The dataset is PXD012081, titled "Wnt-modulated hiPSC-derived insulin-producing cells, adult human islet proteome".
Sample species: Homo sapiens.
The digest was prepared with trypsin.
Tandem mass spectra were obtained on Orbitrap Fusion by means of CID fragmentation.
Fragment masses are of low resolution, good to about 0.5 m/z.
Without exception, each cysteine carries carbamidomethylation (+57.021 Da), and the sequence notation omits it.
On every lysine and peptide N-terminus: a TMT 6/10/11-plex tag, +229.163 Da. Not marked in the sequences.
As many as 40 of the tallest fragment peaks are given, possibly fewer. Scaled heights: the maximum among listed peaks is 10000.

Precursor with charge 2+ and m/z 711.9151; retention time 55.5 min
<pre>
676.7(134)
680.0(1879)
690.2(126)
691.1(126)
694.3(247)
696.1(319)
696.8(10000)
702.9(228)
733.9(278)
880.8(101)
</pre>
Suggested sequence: IALNCM(+15.99)VK
Confidence in the match: 0.60
Precursor neutral mass: 1421.816 Da
Interpreted peaks: 702.9 is precursor-H2O++